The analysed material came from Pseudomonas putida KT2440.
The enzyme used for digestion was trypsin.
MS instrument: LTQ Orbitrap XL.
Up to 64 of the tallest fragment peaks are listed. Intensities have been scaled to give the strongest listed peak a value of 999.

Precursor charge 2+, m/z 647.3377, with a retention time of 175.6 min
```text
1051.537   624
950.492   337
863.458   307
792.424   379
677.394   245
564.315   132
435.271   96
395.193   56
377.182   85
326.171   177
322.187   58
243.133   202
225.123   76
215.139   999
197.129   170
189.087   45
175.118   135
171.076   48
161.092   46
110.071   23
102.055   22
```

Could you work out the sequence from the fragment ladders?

For precursor m/z 647.3377 and charge 2+: neutral mass 1292.661 Da.

Take water plus a proton (19.018) as the start and read the y series from the C-terminus:
y1 175.118: +156.100 = R
y2 322.187: +147.069 = F
y3 435.271: +113.084 = L/I
y4 564.315: +129.044 = E
y5 677.394: +113.079 = L/I
y6 792.424: +115.030 = D
y7 863.458: +71.034 = A
y8 950.492: +87.034 = S
y9 1051.537: +101.045 = T
MH+ exceeds the last y ion by 242.13, corresponding to a gap that may be E + L/I, or K + N (this step gives no order)

Partial sequence: (242.13 Da)TSADLELFR. Mass does not tell L from I, so L stands for either.

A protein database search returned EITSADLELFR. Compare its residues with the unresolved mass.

242.13 Da is EI, whose residues add up to 242.127.
The whole peptide comes to 1292.661 Da, against 1292.661 measured.

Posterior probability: 99%
Fragment assignments: 215.139 [a2], 1051.537 [y9], 792.424 [y6], 950.492 [y8], 863.458 [y7], 677.394 [y5], 243.133 [b2], 326.171 [b3-18], 175.118 [y1], 564.315 [y4], 435.271 [y3], 225.123 [b2-18], 322.187 [y2], 171.076 [int. TS-18], 161.092 [int. TS-28], 189.087 [int. TS], 102.055 [a1]